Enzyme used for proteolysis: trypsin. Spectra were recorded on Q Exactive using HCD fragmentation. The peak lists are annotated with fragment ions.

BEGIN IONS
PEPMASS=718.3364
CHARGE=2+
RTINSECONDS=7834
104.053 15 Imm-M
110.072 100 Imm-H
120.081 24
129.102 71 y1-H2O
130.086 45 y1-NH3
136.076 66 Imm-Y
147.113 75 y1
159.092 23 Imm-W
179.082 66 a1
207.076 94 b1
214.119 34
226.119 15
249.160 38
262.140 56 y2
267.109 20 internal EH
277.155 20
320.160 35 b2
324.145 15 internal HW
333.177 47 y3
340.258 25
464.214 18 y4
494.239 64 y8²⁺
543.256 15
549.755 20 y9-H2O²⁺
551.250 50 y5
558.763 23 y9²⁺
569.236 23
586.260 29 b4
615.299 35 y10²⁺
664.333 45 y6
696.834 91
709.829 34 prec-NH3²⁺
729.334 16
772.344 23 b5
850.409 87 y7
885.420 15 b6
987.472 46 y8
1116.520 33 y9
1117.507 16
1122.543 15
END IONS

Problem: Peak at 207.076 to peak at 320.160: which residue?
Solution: The separation is 113.084, consistent with leucine or isoleucine (L/I) at residue mass 113.084.

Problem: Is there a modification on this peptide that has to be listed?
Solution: Yes: carbamylation on the N-terminus.

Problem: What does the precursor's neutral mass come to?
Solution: (m/z − 1.00728) × 2 = 1434.658 Da.

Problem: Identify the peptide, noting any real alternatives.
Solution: (+43.01)-YLEHWLSMADK (strong)

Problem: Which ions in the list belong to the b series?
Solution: b1, b2, b4, b5 and b6.

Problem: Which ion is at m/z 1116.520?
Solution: m/z: 1116.520 | Ion: y9 | Description: the last 9 residues (EHWLSMADK), charge 1+

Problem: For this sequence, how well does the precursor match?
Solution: The theoretical value, m/z 718.3374, yields a relative error of -1.3 ppm.